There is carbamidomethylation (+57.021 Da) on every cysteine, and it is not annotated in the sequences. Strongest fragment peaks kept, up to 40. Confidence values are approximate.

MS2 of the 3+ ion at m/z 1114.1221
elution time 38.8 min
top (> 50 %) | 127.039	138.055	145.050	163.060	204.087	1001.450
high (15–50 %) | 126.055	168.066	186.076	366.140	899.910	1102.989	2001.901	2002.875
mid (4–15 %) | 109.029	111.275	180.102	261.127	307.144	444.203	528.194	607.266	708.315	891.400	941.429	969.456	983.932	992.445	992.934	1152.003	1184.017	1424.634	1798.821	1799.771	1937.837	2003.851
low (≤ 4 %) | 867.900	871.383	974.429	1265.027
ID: LM(+15.99)STEASQNITYHCK carrying about 1541 Da of N-glycan of unsettled composition, taking the precursor as the M+1 isotope peak
P(correct): 0.90
Interpreted peaks: 307.144 [y2], 444.203 [y3], 607.266 [y4], 708.315 [y5], 261.127 [b2], 138.055 [ox HexNAc fragment], 168.066 [ox HexNAc-2H2O], 186.076 [ox HexNAc-H2O], 204.087 [ox HexNAc], 366.140 [ox HexHexNAc], 528.194 [ox Hex2HexNAc], 899.910 [Y0 2+], 1001.450 [Y1 2+], 1102.989 [Y2 2+], 1184.017 [Y3 2+], 1798.821 [Y0], 2001.901 [Y1]

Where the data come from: Digest: trypsin. Data acquired on Q Exactive.